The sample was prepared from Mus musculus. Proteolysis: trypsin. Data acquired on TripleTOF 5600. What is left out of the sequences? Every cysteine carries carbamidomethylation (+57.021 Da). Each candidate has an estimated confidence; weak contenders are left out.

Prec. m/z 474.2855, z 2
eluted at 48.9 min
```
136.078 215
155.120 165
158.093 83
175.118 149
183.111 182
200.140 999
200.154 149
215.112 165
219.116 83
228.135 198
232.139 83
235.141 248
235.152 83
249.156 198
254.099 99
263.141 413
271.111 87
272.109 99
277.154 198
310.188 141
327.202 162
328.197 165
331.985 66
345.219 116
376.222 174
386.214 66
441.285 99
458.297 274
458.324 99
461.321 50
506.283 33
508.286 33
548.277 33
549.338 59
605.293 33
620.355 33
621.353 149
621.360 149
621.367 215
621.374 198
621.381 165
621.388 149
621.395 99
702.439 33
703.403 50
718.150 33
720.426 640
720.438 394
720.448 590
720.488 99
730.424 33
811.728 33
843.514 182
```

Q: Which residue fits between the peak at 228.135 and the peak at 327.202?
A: The step is 99.067; valine (V) has residue mass 99.068 and matches it.

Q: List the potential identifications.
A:
* NIVYLLGR (0.99)

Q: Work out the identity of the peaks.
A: {"200.140": "a2", "720.438": "y6", "136.078": "imm. Y", "228.135": "b2", "621.374": "y5", "376.222": "internal-IVY", "215.112": "y2-NH3", "328.197": "y3-NH3", "327.202": "b3", "175.118": "y1", "345.219": "y3", "441.285": "y4-NH3", "158.093": "y1-NH3", "232.139": "y2", "703.403": "y6-NH3"}

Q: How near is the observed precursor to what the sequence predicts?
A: By calculation the m/z is 474.2873, which means an error of -3.7 ppm.